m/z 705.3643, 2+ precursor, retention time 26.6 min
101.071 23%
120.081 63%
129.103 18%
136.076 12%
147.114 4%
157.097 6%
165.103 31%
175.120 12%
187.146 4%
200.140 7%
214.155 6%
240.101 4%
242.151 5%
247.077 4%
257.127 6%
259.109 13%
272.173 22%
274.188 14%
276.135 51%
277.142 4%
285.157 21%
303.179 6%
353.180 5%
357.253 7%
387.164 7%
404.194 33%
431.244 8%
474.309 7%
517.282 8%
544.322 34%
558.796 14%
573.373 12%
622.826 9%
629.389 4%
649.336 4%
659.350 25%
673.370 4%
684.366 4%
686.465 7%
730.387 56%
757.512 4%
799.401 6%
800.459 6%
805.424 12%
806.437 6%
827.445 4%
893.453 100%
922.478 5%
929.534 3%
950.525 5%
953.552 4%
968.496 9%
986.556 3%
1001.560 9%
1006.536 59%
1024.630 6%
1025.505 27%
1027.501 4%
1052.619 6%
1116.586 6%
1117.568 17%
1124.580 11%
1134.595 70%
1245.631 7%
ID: FQQLYADLQQR
Reliability: very strong, 99%
Mods: none | Monoisotopic mass: 1408.7099 Da | Error: +2.9 ppm | Backbone bonds with an ion: 8 of 10 | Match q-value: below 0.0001 | From protein: Lipoprotein, putative (DVU_1537, Q72BU7) | Location: 81-91 | Species: Nitratidesulfovibrio vulgaris | Measured neutral mass: 1408.714 Da | Residues the ladder does not order: F1-Q2, L8-Q9
Explained peaks: y7 at 893.453; y9 at 1134.595; imm(F) at 120.081; y8 at 1006.536; y6 at 730.387; b2 at 276.135; y4 at 544.322; b3 at 404.194; y5 at 659.350; imm(Q) at 101.071; y9-NH3 at 1117.568; y9-H2O(2+) at 558.796; b2-NH3 at 259.109; y1 at 175.120; imm(Y) at 136.076; y10-H2O(2+) at 622.826; b4 at 517.282; b3-NH3 at 387.164; y10-NH3 at 1245.631; int(QQ) at 257.127; y9-H2O at 1116.586; int(QL-CO) at 214.155; y2 at 303.179; int(QL) at 242.151

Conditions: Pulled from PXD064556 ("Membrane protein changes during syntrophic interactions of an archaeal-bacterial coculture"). The study covers Nitratidesulfovibrio vulgaris str. Hildenborough and Methanococcus maripaludis S2. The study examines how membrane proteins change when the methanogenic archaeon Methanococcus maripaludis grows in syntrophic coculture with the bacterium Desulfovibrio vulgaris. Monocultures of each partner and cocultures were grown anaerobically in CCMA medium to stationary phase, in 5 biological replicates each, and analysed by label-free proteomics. The sample: material: whole cells; medium: CCMA medium, anaerobic, 37 °C; time: stationary phase. The digestion used trypsin. The measurements used Orbitrap Exploris 480 as the mass spectrometer and HCD for fragmentation.